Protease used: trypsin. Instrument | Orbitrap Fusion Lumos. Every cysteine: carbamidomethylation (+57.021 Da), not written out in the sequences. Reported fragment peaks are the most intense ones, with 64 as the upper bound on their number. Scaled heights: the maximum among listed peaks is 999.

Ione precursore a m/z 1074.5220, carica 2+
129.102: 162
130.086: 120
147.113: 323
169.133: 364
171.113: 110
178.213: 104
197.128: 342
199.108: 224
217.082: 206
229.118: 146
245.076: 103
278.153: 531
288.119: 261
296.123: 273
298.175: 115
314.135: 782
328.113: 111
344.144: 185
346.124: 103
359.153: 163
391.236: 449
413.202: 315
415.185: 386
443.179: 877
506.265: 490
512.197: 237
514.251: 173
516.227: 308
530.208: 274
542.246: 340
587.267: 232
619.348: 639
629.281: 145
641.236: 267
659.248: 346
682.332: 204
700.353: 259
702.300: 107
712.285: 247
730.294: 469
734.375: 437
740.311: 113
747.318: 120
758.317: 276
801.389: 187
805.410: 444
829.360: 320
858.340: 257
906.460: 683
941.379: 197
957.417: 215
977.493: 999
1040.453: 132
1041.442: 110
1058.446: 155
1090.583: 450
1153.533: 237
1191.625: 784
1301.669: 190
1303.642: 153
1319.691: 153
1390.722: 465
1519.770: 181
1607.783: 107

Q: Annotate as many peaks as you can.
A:
| m/z | ion |
|---|---|
| 977.493 | y9+ |
| 443.179 | internal PTDE |
| 1191.625 | y11+ |
| 314.135 | internal PTD |
| 906.460 | y8+ |
| 619.348 | y5+ |
| 278.153 | y2+ |
| 506.265 | y4+ |
| 1390.722 | y13+ |
| 1090.583 | y10+ |
| 391.236 | y3+ |
| 805.410 | y7+ |
| 734.375 | y6+ |
| 415.185 | internal ADLD |
| 169.133 | a2+ |
| 659.248 | internal PTDESE |
| 197.128 | b2+ |
| 542.246 | b5+ |
| 147.113 | y1+ |
| 829.360 | b8+ |
| 413.202 | b4+ |
| 758.317 | b7+ |
| 530.208 | internal PTDES |
| 296.123 | internal PTD-H2O |
| 288.119 | internal SEA |
| 1153.533 | b11-H2O+ |
| 199.108 | internal PT |
| 957.417 | b9+ |
| 217.082 | internal TD |
| 1301.669 | y12-H2O+ |
| 344.144 | internal DLD |
| 1519.770 | y14+ |
| 514.251 | a5+ |
| 359.153 | internal ATAD |
| 129.102 | y1-H2O+ |
| 1319.691 | y12+ |
| 229.118 | internal DL |
| 629.281 | b6+ |
| 1040.453 | b10-H2O+ |
| 130.086 | y1-NH3+ |
| 298.175 | b3+ |
| 740.311 | b7-H2O+ |
| 328.113 | internal TDE-H2O |
| 171.113 | internal PT-CO |
| 1041.442 | b10-NH3+ |
| 245.076 | internal DE |
| 346.124 | internal TDE |

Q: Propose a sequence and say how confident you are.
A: VPTDESEAQTLATADLDLMK
Match confidence: high